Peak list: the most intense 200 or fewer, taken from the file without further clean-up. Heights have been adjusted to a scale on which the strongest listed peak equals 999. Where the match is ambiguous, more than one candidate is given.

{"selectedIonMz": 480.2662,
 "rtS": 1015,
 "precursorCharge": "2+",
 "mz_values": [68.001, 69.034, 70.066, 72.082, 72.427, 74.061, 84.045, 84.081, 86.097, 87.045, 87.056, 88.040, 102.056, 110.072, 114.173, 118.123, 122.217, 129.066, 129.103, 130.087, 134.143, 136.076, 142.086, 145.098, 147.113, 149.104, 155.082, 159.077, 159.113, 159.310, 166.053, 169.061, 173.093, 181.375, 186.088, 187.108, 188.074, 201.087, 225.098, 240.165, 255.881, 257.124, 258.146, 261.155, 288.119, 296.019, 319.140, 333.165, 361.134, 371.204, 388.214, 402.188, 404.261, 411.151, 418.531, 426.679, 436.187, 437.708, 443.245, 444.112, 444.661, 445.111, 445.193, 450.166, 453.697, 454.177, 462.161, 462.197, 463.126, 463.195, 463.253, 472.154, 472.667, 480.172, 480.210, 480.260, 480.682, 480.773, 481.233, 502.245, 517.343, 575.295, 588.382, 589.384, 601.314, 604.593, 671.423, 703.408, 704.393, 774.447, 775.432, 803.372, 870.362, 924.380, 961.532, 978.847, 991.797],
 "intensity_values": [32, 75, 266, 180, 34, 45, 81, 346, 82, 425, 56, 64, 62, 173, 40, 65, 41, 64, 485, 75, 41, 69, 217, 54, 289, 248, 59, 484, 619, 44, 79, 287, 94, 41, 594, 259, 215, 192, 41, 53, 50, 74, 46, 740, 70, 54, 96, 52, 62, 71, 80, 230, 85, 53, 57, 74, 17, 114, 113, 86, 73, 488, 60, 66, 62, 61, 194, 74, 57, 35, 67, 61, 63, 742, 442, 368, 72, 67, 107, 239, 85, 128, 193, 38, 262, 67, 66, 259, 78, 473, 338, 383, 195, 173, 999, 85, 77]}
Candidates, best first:
1. GQADALTRK	99%
Chemical formula: C39H70N14O14 | Backbone bonds with an ion: 6 of 8 | Protein's organism: Homo sapiens | Neutral mass: 958.518 Da | Order not shown by the fragments: G1-Q2, T7-R8
Assigned peaks: 147.113 -> y1, 404.261 -> y3, 517.343 -> y4, 588.382 -> y5, 703.408 -> y6, 774.447 -> y7, 186.088 -> b2, 257.124 -> b3, 129.103 -> y1-18, 130.087 -> y1-17, 443.245 -> y8-17^2+, 169.061 -> b2-17, 74.061 -> imm(T), 84.045 -> imm(Q-17), 84.081 -> imm(K-17), 86.097 -> imm(L/I), 88.040 -> imm(D), 589.384 -> y5 isotope
Likely interfering peptide: SASDVMSHK [z=2] - 159.077 -> b2, 361.134 -> b4, 371.204 -> y3, 502.245 -> y4, 601.314 -> y5, 803.372 -> y7

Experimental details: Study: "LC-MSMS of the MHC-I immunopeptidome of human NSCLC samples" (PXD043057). Organism(s): Homo sapiens. Recorded for this sample: material: lung tumor tissue; clinical group: non-small cell lung carcinoma; extract: MHC class I immunoprecipitation (W6/32), eluted peptides. Protease treatment was omitted before the peptides were measured. Analysis was carried out on orbitrap.